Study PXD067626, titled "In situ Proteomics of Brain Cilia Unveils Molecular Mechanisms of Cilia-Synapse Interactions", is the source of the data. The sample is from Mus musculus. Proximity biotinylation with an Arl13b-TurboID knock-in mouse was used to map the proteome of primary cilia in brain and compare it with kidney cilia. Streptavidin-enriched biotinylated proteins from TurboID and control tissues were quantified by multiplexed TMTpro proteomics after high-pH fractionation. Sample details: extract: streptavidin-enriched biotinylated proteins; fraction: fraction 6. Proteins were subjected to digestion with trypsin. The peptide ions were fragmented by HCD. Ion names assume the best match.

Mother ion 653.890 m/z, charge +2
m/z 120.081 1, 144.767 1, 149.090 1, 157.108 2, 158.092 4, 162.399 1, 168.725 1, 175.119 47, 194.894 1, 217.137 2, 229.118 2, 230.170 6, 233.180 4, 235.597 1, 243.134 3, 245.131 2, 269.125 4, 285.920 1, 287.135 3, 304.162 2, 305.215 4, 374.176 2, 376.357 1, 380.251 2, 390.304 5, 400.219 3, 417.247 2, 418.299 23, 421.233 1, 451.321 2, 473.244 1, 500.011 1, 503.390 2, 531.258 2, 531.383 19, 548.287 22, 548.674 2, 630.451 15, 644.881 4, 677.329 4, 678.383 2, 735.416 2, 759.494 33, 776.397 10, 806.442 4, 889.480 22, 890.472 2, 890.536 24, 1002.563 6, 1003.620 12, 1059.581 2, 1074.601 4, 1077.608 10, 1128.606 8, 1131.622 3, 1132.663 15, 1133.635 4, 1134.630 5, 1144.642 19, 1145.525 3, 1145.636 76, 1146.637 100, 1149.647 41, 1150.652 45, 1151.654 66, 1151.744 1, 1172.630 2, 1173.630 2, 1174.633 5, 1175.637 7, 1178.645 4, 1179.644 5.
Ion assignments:
157.108	y1-H2O
158.092	y1-NH3
175.119	y1
287.135	y2-NH3
304.162	y2
305.215	whole tag
374.176	internal-EML
390.304	a1
400.219	y3-NH3
417.247	y3
418.299	b1
473.244	internal-IVEM
503.390	a2
531.258	y4-NH3
531.383	b2
548.287	y4
630.451	b3
644.881	p-H2O^2+
677.329	y5
759.494	b4
776.397	y6
889.480	y7
890.536	b5
1003.620	b6
1132.663	b7
ID: [TMTpro]-LIVEMLER
Estimated confidence: high
Modified residues: a TMTpro tag on the N-terminus
Formula: C52[13C]7H104N12[15N]2O16S
Monoisotopic mass: 1305.7651 Da
Backbone bonds with an ion: 7 of 7
Protein's organism: Mus musculus
Measured neutral mass: 1305.765 Da
Order taken from the database: none